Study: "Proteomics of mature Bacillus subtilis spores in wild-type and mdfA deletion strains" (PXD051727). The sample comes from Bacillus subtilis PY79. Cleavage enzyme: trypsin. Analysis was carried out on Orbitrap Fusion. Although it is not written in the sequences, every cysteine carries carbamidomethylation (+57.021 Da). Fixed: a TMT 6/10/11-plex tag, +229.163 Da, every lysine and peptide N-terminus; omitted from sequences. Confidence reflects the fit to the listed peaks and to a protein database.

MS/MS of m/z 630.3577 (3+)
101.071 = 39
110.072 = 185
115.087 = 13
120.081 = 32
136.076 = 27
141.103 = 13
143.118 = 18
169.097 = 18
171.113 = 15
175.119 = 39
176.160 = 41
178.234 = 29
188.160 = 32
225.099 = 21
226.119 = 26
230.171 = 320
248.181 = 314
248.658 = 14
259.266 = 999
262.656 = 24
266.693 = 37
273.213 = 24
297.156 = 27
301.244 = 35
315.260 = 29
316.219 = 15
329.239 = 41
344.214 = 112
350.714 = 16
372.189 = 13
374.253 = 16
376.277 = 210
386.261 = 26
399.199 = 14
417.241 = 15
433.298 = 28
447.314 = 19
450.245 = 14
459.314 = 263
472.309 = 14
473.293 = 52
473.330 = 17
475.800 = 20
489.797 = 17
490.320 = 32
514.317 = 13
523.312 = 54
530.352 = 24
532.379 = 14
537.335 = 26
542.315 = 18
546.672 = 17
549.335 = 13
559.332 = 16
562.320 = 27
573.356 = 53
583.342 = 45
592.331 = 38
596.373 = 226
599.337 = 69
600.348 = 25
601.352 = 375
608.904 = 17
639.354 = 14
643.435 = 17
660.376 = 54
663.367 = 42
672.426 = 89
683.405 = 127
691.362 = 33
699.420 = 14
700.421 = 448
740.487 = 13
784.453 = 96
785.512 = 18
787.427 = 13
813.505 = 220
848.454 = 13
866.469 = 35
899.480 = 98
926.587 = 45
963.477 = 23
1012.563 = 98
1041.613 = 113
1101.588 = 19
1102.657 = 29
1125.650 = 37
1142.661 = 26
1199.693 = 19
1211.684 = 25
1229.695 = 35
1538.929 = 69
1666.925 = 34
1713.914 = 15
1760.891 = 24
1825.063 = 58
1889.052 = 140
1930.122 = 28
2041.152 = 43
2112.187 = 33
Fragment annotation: immonium Q (101.071), immonium H (110.072), cleaved tag (230.171), a1 (301.244), b1 (329.239), int. GSQV (372.189), y1 (376.277), b2 (386.261), y2-CH4SO (459.314), b3 (473.293), y2 (523.312), a4 (573.356), b4-H2O (583.342), y3-CH4SO (596.373), b4 (601.352), y3 (660.376), a5 (672.426), y4-CH4SO (683.405), b5 (700.421), y5-CH4SO (784.453), a6 (785.512), b6 (813.505), y5 (848.454), y6-CH4SO (899.480), b7 (926.587), y6 (963.477), y7-CH4SO (1012.563), b8 (1041.613), y8-CH4SO (1125.650), b9 (1142.661), b10-H2O (1211.684), b10 (1229.695), prec (1889.052)
Best match: VGSQVIIN[Deamidated]TSHM[Oxidation]K
P(correct): 0.99
Chemical formula: C76[13C]8H143N19[15N]2O25S; Share of listed intensity explained: 55%; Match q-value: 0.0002; Precursor neutral mass: 1888.051 Da